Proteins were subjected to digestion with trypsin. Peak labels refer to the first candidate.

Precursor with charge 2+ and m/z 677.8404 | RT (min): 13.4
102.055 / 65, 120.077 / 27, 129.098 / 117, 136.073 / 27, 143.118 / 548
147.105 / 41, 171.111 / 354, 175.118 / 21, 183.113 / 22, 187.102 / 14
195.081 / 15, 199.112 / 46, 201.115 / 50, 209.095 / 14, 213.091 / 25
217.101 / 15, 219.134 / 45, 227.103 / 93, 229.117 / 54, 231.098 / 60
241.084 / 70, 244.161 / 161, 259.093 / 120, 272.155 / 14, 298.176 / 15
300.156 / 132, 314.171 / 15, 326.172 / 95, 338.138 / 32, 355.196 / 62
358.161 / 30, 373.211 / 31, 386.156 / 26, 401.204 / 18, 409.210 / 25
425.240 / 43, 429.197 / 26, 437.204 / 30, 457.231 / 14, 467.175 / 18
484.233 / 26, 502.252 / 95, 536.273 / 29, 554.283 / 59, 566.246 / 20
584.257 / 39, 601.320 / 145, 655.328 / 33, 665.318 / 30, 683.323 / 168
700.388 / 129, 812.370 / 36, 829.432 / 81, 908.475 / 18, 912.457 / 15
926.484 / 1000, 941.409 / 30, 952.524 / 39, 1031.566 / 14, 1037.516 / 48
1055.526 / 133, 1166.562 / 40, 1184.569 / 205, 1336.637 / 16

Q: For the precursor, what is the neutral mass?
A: 1353.666 Da, i.e. (m/z − 1.00728) × 2.

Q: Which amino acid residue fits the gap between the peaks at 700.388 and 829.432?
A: They sit 129.044 apart, and that matches glutamate (E) (residue mass 129.043).

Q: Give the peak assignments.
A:
373.21 y3
502.25 y4
601.32 y5
700.39 y6
829.43 y7
926.48 y8
1055.53 y9
1184.57 y10
171.11 b2
300.16 b3
429.20 b4
355.20 y3-H2O
908.48 y8-H2O
1037.52 y9-H2O
1166.56 y10-H2O
143.12 a2
401.20 a4
227.10 int EP
229.12 int VE
231.10 int EE-CO
241.08 int EE-H2O
259.09 int EE
326.17 int PEV
358.16 int VEE
425.24 int PEVV
457.23 int EVVE
554.28 int PEVVE
683.32 int PEVVEE
102.06 E immonium

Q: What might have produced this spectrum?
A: AVEEPEVVEEPK
Chance of being right: 0.99